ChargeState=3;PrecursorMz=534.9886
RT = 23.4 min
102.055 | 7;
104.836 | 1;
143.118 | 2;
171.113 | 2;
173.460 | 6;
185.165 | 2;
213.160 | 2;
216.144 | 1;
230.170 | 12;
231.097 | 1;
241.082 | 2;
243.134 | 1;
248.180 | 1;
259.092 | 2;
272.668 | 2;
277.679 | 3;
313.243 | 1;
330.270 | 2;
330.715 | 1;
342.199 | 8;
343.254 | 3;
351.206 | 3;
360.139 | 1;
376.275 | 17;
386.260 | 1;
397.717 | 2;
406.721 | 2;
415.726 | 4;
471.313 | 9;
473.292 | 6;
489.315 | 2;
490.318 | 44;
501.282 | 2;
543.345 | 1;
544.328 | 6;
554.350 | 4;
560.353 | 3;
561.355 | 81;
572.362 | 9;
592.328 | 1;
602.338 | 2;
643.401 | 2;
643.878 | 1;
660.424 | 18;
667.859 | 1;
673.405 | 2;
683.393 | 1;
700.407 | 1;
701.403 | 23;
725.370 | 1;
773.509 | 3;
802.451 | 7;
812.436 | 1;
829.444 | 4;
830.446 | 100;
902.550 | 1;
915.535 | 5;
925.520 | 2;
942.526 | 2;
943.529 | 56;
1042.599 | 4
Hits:
1) (+229.16)-LQTEELVANK(+229.16) | secure
Chemical formula: C65[13C]8H125N15[15N]2O22; Calculated monoisotopic mass: 1601.9394 Da; Precursor error: +2.8 ppm; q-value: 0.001; From protein: Semenogelin-1 (SEMG1, P04279); Organism: Homo sapiens; Precursor neutral mass: 1601.944 Da; Peptide ends: one end was not made by the enzyme
Matched peaks:
102.055 | 7 "E immonium";
104.836 | 1 "?";
143.118 | 2 "internal VA-CO";
171.113 | 2 "internal VA";
173.460 | 6 "?";
185.165 | 2 "internal LV-CO";
213.160 | 2 "internal LV";
216.144 | 1 "?";
230.170 | 12 "whole tag";
231.097 | 1 "internal TE";
241.082 | 2 "internal EE-H2O";
243.134 | 1 "internal EL";
248.180 | 1 "?";
259.092 | 2 "internal EE";
272.668 | 2 "y3-NH3++";
277.679 | 3 "?";
313.243 | 1 "?";
330.270 | 2 "?";
330.715 | 1 "y4++";
342.199 | 8 "internal ELV";
343.254 | 3 "b1+";
351.206 | 3 "?";
360.139 | 1 "internal TEE";
376.275 | 17 "y1+";
386.260 | 1 "?";
397.717 | 2 "?";
406.721 | 2 "?";
415.726 | 4 "?";
471.313 | 9 "b2+";
473.292 | 6 "y2-NH3+";
489.315 | 2 "?";
490.318 | 44 "y2+";
501.282 | 2 "?";
543.345 | 1 "y3-H2O+";
544.328 | 6 "y3-NH3+";
554.350 | 4 "b3-H2O+";
560.353 | 3 "?";
561.355 | 81 "y3+";
572.362 | 9 "b3+";
592.328 | 1 "?";
602.338 | 2 "?";
643.401 | 2 "y4-NH3+";
643.878 | 1 "?";
660.424 | 18 "y4+";
667.859 | 1 "?";
673.405 | 2 "a4+";
683.393 | 1 "b4-H2O+";
700.407 | 1 "?";
701.403 | 23 "b4+";
725.370 | 1 "?";
773.509 | 3 "y5+";
802.451 | 7 "a5+";
812.436 | 1 "b5-H2O+";
829.444 | 4 "?";
830.446 | 100 "b5+";
902.550 | 1 "y6+";
915.535 | 5 "a6+";
925.520 | 2 "b6-H2O+";
942.526 | 2 "?";
943.529 | 56 "b6+";
1042.599 | 4 "b7+"

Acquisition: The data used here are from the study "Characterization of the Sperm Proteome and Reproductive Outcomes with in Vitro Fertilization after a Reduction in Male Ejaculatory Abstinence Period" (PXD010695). The sample originates from Homo sapiens. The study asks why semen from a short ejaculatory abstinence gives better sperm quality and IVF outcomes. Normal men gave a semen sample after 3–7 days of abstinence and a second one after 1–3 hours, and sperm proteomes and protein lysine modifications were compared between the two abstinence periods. Experimental condition: material: sperm from semen; clinical group: normal. Proteins were digested with trypsin. MS2 spectra: HCD, acquired on Orbitrap Fusion.